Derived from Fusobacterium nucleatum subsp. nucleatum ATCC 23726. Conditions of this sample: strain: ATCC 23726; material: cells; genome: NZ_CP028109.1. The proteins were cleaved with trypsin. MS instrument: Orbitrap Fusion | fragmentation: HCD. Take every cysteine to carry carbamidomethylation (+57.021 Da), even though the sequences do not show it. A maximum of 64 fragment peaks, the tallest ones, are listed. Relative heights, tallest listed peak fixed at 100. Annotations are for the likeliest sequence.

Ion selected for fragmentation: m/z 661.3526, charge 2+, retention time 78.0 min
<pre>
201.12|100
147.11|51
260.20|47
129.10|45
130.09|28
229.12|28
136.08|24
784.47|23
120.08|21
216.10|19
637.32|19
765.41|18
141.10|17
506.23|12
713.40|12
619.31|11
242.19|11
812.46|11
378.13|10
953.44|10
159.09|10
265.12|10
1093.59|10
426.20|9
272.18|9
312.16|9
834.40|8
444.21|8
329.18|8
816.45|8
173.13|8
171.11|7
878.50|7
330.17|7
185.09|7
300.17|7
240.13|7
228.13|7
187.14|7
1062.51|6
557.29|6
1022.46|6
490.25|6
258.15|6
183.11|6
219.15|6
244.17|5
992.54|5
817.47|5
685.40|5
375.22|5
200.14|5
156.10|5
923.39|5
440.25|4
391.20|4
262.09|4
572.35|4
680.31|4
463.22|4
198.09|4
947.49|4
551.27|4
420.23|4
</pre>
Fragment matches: 147.11 [y1+ +K] | 260.20 [y2+ +I] | 375.22 [y3+ +D] | 490.25 [y4+ +D] | 637.32 [y5+ +F] | 765.41 [y6+ +K] | 878.50 [y7+ +L] | 992.54 [y8+ +N] | 1093.59 [y9+ +T] | 229.12 [b2+ +DI] | 330.17 [b3+ +T] | 444.21 [b4+ +N] | 557.29 [b5+ +L] | 947.49 [b8+ +KFD] | 1062.51 [b9+ +D] | 129.10 [y1-H2O+] | 130.09 [y1-NH3+] | 242.19 [y2-H2O+] | 619.31 [y5-H2O+] | 312.16 [b3-H2O+] | 426.20 [b4-H2O+] | 201.12 [a2+] | 198.09 [internal TN-H2O] | 200.14 [internal NL-CO] | 216.10 [internal TN] | 228.13 [internal NL] | 329.18 [internal ITN] | 378.13 [internal FDD] | 391.20 [internal KFD] | 506.23 [internal KFDD] | 120.08 [imm. F]
Suggested sequence: DITNLKFDDIK, possible; or DITNIKFDDIK, possible
Neutral mass: 1320.691 Da